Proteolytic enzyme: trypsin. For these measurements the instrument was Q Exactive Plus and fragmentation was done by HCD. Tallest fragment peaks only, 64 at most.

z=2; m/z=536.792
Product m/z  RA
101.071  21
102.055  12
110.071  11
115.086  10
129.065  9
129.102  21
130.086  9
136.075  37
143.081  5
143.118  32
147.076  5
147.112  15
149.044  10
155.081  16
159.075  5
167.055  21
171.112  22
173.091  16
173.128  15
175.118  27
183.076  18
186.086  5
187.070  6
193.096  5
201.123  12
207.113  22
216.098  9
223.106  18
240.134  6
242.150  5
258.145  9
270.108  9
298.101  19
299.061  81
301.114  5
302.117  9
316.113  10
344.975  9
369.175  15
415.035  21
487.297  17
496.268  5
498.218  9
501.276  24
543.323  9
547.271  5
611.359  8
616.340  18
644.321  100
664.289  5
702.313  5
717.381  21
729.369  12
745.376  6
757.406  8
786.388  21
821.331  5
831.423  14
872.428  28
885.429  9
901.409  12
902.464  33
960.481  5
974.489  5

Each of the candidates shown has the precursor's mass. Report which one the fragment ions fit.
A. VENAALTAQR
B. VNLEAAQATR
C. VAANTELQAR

Answer: C
For the b and y ions, the match counts are 1 for A, 1 for B and 8 for C.

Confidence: 0.99
Peak labels: y8 = 902.464 | a2 = 143.118 | y1 = 175.118 | b2 = 171.112 | imm(Q) = 101.071 | y6 = 717.381 | y5 = 616.340 | y4 = 487.297 | y7 = 831.423 | imm(E) = 102.055 | y8-NH3 = 885.429 | b3 = 242.150